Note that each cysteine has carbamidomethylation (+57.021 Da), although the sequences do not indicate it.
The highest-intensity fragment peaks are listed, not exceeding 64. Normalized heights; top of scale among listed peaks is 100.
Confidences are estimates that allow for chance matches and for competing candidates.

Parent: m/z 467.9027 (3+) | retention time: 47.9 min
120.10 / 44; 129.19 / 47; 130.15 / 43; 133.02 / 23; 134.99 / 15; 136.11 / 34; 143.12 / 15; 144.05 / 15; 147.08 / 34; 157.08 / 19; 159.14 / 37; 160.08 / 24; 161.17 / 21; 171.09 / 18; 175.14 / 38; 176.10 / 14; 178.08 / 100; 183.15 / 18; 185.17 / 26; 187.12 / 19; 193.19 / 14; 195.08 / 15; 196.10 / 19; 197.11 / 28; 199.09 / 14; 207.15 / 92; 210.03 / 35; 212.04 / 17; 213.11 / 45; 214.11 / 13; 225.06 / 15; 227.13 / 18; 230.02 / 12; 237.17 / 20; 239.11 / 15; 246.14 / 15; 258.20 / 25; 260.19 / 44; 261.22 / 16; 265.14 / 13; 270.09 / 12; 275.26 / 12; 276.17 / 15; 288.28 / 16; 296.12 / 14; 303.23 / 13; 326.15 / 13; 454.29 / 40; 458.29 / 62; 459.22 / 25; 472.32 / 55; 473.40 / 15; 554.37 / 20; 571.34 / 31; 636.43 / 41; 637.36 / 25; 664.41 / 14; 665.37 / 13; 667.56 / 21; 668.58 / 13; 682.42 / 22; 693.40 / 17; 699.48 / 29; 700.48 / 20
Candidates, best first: unidentified
Observed mass: 1400.686 Da

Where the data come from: Enzyme: trypsin. Fragmentation by HCD. Low-resolution MS/MS; allow 0.5 m/z on fragment masses.